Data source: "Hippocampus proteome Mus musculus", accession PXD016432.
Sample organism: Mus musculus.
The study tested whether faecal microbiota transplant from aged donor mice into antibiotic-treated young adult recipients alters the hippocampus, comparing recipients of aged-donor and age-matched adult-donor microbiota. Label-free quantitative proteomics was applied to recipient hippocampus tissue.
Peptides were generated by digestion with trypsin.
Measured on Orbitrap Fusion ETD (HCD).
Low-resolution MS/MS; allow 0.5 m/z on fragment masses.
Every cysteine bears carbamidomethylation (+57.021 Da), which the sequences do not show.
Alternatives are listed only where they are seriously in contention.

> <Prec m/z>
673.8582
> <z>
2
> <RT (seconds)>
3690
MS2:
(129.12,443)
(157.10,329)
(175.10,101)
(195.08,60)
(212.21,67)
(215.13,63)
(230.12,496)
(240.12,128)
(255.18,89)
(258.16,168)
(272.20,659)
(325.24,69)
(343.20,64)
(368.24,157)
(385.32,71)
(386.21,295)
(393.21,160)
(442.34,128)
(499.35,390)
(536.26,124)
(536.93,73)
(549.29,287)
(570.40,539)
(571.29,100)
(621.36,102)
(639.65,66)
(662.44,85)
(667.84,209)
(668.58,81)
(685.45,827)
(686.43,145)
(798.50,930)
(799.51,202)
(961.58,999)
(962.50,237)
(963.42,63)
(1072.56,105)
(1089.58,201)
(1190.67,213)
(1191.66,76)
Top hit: [Carbamyl]-ITQYLDAGGIPR (0.90)
Mass error: +2.1 ppm
Share of listed intensity explained: 89%
Residues the ladder does not order: none
Fragment matches: 129.12 [a1], 157.10 [b1], 175.10 [y1], 230.12 [a2], 240.12 [b2-18], 255.18 [y2-17], 258.16 [b2], 272.20 [y2], 343.20 [y7(2+)], 368.24 [b3-18 or y3-17], 385.32 [y3], 386.21 [b3], 442.34 [y4], 499.35 [y5], 549.29 [b4], 570.40 [y6], 571.29 [y6+i], 662.44 [b5], 685.45 [y7], 686.43 [y7+i], 798.50 [y8], 799.51 [y8+i], 961.58 [y9], 962.50 [b9], 963.42 [b9+i], 1072.56 [y10-17], 1089.58 [y10], 1190.67 [y11], 1191.66 [y11+i]